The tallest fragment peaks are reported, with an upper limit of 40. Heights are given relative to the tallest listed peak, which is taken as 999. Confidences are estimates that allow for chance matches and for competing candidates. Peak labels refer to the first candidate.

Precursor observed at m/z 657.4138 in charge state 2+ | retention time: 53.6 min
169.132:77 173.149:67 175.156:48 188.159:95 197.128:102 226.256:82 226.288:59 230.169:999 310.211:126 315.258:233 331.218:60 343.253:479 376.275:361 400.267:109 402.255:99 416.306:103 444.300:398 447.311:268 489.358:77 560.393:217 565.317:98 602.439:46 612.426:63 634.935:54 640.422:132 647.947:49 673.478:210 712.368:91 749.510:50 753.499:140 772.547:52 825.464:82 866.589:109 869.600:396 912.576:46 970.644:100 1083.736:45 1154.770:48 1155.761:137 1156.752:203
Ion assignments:
230.17	cleaved tag
331.22	b1
376.28	y1
402.26	b2
489.36	y2
565.32	b3
602.44	y3
749.51	y4
825.46	b5
912.58	y5
Ranked matches:
  (+229.16)-TAYFLLK(+229.16): 90%
Calculated mass: 1312.8161 Da
Error: -2.3 ppm
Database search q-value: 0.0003
Organism: Homo sapiens

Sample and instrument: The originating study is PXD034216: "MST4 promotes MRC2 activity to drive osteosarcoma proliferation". Derived from Homo sapiens. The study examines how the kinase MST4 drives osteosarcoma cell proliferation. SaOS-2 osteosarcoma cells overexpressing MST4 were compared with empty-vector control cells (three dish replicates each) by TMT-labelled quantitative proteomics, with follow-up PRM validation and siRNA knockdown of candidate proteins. Sample details: strain: SaOS-2; material: osteosarcoma cells; tmt mix: MST4 overexpression and empty vector control, three replicates each. Digested with trypsin. Measured on Orbitrap Fusion (HCD).